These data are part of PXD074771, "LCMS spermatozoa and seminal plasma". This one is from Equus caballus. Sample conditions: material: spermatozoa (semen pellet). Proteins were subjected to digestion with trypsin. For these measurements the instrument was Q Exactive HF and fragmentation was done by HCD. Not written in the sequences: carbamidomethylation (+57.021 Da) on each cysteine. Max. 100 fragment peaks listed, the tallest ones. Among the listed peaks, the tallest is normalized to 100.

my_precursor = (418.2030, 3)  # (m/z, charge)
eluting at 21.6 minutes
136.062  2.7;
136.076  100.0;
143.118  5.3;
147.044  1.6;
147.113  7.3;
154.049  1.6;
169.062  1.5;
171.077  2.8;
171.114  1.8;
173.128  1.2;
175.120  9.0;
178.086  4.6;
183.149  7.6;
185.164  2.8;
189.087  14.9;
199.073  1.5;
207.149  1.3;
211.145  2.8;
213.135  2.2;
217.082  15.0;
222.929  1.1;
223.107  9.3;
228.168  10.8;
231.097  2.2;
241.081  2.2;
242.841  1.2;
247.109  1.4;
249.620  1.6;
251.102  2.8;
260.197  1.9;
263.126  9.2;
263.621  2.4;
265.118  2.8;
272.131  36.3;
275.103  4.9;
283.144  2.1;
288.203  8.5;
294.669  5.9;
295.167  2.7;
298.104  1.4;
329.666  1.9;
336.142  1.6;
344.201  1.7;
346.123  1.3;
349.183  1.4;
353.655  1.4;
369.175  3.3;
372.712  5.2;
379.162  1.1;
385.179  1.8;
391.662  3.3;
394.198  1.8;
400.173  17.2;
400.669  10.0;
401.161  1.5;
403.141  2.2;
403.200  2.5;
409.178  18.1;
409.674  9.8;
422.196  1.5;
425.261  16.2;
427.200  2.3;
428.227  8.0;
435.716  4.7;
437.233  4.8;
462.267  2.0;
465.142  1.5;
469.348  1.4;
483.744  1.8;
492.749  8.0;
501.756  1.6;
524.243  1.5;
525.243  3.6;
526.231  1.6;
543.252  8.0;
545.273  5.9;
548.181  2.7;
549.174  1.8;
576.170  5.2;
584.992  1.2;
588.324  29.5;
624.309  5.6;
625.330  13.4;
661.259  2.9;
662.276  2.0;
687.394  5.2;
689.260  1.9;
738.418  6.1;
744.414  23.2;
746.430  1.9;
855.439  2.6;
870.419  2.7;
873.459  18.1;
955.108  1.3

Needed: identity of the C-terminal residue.
Residue: arginine (R).

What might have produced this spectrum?
YSEEGVYHIR [almost certain]

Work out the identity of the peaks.
136.076  immonium Y
588.324  y(4)
744.414  y(6)
873.459  y(7)
425.261  y(3)
217.082  internal-SE
189.087  internal-SE-CO
223.107  a(2)
175.120  y(1)
288.203  y(2)
428.227  y(7)-H2O²⁺
492.749  y(8)-H2O²⁺
545.273  y(9)²⁺
294.669  y(4)²⁺
372.712  y(6)²⁺
687.394  y(5)
437.233  y(7)²⁺
251.102  b(2)
855.439  y(7)-H2O
213.135  y(3)²⁺
344.201  y(5)²⁺
501.756  y(8)²⁺
199.073  internal-SE-H2O
346.123  internal-SEE

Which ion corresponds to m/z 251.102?
What appears at m/z 251.102 is b(2), namely the first 2 residues (YS), charge 1+.

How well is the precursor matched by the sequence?
The calculated m/z is 418.2034, so the error is -1.0 ppm.

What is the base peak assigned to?
The ion immonium Y accounts for m/z 136.076: the immonium ion of tyrosine.